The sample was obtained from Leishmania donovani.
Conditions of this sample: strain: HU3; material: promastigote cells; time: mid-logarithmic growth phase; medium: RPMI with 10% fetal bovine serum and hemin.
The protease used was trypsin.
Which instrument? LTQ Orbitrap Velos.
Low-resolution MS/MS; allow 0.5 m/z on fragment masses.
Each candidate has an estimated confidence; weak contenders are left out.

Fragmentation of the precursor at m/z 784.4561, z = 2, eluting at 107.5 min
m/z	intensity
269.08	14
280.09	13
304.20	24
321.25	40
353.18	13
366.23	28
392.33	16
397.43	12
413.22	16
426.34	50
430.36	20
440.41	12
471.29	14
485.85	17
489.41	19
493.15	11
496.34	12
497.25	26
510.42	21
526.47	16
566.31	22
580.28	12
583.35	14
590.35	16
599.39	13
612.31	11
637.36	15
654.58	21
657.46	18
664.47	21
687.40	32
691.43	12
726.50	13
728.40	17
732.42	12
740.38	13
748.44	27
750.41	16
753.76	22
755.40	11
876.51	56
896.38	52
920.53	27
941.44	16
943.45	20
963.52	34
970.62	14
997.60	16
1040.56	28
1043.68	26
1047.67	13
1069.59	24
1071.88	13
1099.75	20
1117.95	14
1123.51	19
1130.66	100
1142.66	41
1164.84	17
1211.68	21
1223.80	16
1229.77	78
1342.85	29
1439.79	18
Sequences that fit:
1. KPIVSFIGGATAPPGR: 99%
Modifications: none | Formula: C72H118N20O19 | Mass error: +6.0 ppm | Bonds covered: 11 of 15
Assignments: 426.34: y4, 497.25: y5, 726.50: y8, 392.33: y9++, 896.38: y10, 1043.68: y11, 1130.66: y12, 1229.77: y13, 1342.85: y14, 1439.79: y15, 970.62: b10, 1142.66: b12, 1211.68: y13-H2O, 321.25: b3-H2O